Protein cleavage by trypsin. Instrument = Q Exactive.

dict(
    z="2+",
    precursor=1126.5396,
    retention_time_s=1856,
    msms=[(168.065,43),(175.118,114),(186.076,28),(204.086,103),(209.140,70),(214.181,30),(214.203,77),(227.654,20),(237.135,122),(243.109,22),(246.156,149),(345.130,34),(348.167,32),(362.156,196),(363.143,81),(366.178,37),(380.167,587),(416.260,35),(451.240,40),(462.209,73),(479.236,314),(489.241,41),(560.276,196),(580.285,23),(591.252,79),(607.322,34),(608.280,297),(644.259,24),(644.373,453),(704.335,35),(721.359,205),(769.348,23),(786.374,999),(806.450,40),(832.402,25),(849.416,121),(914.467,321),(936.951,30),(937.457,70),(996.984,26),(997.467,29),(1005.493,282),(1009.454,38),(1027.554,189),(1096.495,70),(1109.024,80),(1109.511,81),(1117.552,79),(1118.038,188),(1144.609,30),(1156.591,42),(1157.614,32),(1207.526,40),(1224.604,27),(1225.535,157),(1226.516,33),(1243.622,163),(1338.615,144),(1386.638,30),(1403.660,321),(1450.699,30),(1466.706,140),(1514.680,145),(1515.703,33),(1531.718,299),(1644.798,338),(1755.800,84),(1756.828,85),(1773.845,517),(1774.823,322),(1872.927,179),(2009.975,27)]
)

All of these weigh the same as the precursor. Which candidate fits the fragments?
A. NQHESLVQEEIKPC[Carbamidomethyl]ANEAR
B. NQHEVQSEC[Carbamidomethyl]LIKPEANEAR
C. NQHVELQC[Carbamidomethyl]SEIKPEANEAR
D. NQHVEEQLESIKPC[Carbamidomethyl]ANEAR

Option C.

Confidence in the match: secure, 99%
Ions assigned: y7+ (786.374) | b3+ (380.167) | y15+ (1773.845) | y14+ (1644.798) | y12+ (1403.660) | y8+ (914.467) | b4+ (479.236) | y13+ (1531.718) | b5+ (608.280) | y17++ (1005.493) | b6+ (721.359) | b3-H2O+ (362.156) | y5+ (560.276) | y9+ (1027.554) | precursor-NH3++ (1118.038) | y16+ (1872.927) | y11+ (1243.622) | b10+ (1225.535) | y2+ (246.156) | y13-NH3+ (1514.680) | b11+ (1338.615) | b12+ (1466.706) | int. HV (237.135) | b7+ (849.416) | y1+ (175.118) | y15-NH3+ (1756.828) | b3-NH3+ (363.143) | b5-NH3+ (591.252) | b4-NH3+ (462.209) | int. HV-CO (209.140) | b9+ (1096.495) | y10+ (1156.591) | y4+ (489.241) | a4+ (451.240) | b10-H2O+ (1207.526) | b8+ (1009.454) | int. HVE (366.178) | b6-NH3+ (704.335) | int. HVE-H2O (348.167) | y12-NH3+ (1386.638) | y16++ (936.951) | y17+ (2009.975) | y17-NH3++ (996.984) | b7-NH3+ (832.402) | y7-NH3+ (769.348) | a5+ (580.285) | b2+ (243.109)